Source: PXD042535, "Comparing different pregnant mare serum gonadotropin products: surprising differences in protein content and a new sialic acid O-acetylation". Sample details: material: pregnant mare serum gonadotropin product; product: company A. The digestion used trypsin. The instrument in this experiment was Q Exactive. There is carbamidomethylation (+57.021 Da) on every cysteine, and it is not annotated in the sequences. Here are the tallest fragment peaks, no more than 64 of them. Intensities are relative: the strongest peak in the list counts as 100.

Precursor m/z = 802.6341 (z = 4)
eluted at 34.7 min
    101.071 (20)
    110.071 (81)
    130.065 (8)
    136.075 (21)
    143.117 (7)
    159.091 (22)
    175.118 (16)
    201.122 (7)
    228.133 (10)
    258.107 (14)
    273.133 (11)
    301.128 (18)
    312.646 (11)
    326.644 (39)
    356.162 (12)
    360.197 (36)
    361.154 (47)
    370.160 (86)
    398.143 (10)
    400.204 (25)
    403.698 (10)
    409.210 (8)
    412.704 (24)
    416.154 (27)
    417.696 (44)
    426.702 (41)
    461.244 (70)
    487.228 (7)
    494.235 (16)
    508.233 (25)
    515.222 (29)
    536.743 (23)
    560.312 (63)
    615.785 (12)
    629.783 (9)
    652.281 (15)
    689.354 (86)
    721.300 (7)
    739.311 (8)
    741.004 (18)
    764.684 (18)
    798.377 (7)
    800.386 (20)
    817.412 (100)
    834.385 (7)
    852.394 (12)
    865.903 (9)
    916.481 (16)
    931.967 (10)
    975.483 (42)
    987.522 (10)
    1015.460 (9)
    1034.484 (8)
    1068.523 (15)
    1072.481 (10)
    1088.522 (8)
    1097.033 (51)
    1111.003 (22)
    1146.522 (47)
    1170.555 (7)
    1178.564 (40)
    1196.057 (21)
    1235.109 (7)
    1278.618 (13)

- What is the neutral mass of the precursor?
  3206.507 Da, found by subtracting 1.00728 from the m/z and multiplying the difference by 4.

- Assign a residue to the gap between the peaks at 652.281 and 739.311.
  With a residue mass of 87.032, serine (S) matches the gap of 87.030.

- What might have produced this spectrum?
  1) HYDVHSLYGWSQTRPTYEAVQEVTGQR (prob. 0.99)

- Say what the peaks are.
  y1+ 175.118
y3+ 360.197
y4+ 461.244
y5+ 560.312
y6+ 689.354
y7+ 817.412
y7++ 409.210
y8+ 916.481
y9+ 987.522
y16++ 931.967
y17++ 975.483
y18++ 1068.523
y19++ 1097.033
y20++ 1178.564
y21++ 1235.109
y22++ 1278.618
b2+ 301.128
b3+ 416.154
b4+ 515.222
b5+ 652.281
b5++ 326.644
b6+ 739.311
b6++ 370.160
b7+ 852.394
b7++ 426.702
b8+ 1015.460
b8++ 508.233
b9+ 1072.481
b9++ 536.743
b10++ 629.783
b14++ 865.903
b18++ 1111.003
b18+++ 741.004
b19++ 1146.522
b19+++ 764.684
b20++ 1196.057
y7-NH3+ 800.386
y7-H2O++ 400.204
y19-NH3++ 1088.522
b3-H2O+ 398.143
b6-H2O+ 721.300
b6-H2O++ 361.154
b7-H2O+ 834.385
b7-H2O++ 417.696
a2+ 273.133
a4+ 487.228
p-NH3++++ 798.377
int. SL 201.122
int. VQ 228.133
int. QE 258.107
Imm-Q 101.071
Imm-H 110.071
Imm-Y 136.075
Imm-W 159.091

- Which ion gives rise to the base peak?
  The ion observed at m/z 817.412 is y7+. It represents the last 7 residues (QEVTGQR), charge 1+.